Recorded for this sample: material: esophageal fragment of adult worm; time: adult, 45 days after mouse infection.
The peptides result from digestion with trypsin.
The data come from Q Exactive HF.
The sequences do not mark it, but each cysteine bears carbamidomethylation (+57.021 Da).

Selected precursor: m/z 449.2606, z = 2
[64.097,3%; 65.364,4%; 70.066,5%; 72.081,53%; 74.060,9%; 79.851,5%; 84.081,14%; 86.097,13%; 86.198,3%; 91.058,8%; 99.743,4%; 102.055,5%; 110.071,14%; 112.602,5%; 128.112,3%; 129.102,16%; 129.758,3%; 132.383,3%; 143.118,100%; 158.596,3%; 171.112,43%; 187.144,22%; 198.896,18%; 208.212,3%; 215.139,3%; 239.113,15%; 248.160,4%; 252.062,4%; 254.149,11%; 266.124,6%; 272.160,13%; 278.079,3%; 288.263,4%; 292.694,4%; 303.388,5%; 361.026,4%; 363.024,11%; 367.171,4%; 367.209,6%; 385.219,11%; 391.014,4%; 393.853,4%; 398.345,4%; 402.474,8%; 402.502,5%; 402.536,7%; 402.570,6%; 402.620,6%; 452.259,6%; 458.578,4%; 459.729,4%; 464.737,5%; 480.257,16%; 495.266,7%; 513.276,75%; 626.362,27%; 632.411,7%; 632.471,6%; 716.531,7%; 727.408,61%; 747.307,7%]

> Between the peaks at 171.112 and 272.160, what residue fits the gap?
A difference of 101.048 is observed; it matches threonine (T), residue mass 101.048.

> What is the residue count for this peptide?
The peptide is 9 residues long.

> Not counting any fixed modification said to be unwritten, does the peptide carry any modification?
No modification to report.

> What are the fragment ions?
72.081: Imm-V, 74.060: Imm-T, 84.081: Imm-K-NH3, 86.097: Imm-L/I, 110.071: Imm-H, 129.102: y1-H2O, 143.118: a2, 171.112: b2, 187.144: internal TL-CO, 215.139: internal TL, 239.113: internal HT, 248.160: y2, 254.149: b3-H2O, 266.124: internal GAH, 272.160: b3, 367.171: internal GAHT, 367.209: y3-H2O, 385.219: y3, 495.266: y5-H2O, 513.276: y5, 626.362: y6, 727.408: y7

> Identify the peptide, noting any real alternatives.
{"AVTLGAHTK": "99%"}

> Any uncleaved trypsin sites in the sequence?
Zero.